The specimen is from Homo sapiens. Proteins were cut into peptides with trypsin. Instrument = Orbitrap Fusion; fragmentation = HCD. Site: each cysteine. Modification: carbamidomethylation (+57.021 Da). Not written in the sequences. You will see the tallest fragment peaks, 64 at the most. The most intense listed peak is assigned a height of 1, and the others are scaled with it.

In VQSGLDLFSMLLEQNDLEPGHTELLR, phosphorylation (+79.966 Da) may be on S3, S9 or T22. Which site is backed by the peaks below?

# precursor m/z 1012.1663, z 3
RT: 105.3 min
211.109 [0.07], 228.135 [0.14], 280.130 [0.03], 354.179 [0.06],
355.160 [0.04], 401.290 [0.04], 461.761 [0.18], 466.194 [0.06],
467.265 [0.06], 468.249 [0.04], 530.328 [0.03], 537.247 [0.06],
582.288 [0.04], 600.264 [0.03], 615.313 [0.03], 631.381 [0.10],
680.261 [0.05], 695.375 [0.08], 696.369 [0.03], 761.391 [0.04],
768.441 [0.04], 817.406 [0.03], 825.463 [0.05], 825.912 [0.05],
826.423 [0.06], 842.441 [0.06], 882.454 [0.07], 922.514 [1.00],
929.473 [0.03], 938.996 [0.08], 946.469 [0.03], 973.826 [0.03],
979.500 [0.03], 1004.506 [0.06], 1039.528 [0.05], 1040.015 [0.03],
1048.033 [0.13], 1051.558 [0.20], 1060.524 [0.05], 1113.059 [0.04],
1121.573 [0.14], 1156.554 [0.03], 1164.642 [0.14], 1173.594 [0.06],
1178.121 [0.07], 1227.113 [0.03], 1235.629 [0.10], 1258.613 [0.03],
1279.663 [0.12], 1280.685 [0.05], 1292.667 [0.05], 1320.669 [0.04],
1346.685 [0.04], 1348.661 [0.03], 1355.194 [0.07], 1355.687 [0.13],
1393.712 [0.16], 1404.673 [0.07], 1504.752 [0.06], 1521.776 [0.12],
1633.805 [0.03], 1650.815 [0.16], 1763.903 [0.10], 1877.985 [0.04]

Localized to S3: VQS[Phospho]GLDLFSMLLEQNDLEPGHTELLR. y18++ at 1048.033, y19++ at 1121.573 and y21++ at 1235.629 can be matched with the modification on S3, but not with it on S9. It is S3, and not T22, that fits y8++ at 461.761, y8 at 922.514 and y9 at 1051.558.

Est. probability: 0.98
Assignments:
m/z 211.109: b2-NH3
m/z 228.135: b2
m/z 354.179: b4-H3PO4
m/z 401.290: y3
m/z 461.761: y8++
m/z 467.265: b5-H3PO4
m/z 530.328: y4
m/z 582.288: b6-H3PO4
m/z 631.381: y5
m/z 680.261: b6
m/z 695.375: b7-H3PO4
m/z 761.391: y13++
m/z 768.441: y6
m/z 817.406: y14-NH3++
m/z 825.463: y7
m/z 825.912: y14++
m/z 842.441: b8-H3PO4
m/z 882.454: y15++
m/z 922.514: y8
m/z 929.473: b9-H3PO4
m/z 938.996: y16++
m/z 979.500: precursor-H3PO4+++
m/z 1039.528: y18-NH3++
m/z 1048.033: y18++
m/z 1051.558: y9
m/z 1060.524: b10-H3PO4
m/z 1113.059: y19-NH3++
m/z 1121.573: y19++
m/z 1164.642: y10
m/z 1173.594: b11-H3PO4
m/z 1178.121: y20++
m/z 1227.113: y21-NH3++
m/z 1235.629: y21++
m/z 1279.663: y11
m/z 1320.669: y23++
m/z 1355.194: y24-H3PO4++
m/z 1355.687: y24-H3PO4++ isotope
m/z 1393.712: y12
m/z 1504.752: y13-NH3
m/z 1521.776: y13
m/z 1633.805: y14-NH3
m/z 1650.815: y14
m/z 1763.903: y15